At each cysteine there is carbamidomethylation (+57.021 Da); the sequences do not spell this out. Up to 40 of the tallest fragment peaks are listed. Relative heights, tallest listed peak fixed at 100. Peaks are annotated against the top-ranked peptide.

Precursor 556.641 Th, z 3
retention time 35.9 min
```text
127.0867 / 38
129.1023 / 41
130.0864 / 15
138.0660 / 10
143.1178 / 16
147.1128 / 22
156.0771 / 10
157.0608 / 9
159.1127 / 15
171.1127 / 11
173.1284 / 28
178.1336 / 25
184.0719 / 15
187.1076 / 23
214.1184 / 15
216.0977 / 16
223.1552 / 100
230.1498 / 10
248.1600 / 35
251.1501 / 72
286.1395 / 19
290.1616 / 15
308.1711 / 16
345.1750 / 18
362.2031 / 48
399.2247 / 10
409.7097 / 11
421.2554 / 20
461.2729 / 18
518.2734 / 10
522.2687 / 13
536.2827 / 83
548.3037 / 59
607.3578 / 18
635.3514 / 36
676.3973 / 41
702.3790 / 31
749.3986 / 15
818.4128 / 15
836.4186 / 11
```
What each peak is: 147.1128 (y1 +K), 248.1600 (y2 +T), 362.2031 (y3 +N), 461.2729 (y4 +V), 548.3037 (y5 +S), 251.1501 (b2 +HI), 308.1711 (b3 +G), 421.2554 (b4 +I), 536.2827 (b5 +D), 635.3514 (b6 +V), 749.3986 (b7 +N), 836.4186 (b8 +S), 129.1023 (y1-H2O), 130.0864 (y1-NH3), 230.1498 (y2-H2O), 345.1750 (y3-NH3), 702.3790 (y6-NH3), 290.1616 (b3-H2O), 518.2734 (b5-H2O), 818.4128 (b8-H2O), 409.7097 (b8-H2O²⁺), 223.1552 (a2), 607.3578 (a6), 143.1178 (int(IG-CO)), 159.1127 (int(SV-CO)), 171.1127 (int(IG)), 187.1076 (int(SV)), 214.1184 (int(VN)), 216.0977 (int(NT)), 286.1395 (int(GID)), 399.2247 (int(IGID))
Best candidate: HIGIDVNSIK[Carbamyl]SVNTK - 85%
PTMs: carbamylation on K10; Formula: C71H122N22O24; Intensity explained: 82%; Bonds covered: 12 of 14; Observed mass: 1666.901 Da; Order not shown by the fragments: H1-I2, I9-K10

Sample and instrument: The digesting enzyme was trypsin. The data were collected using HCD fragmentation.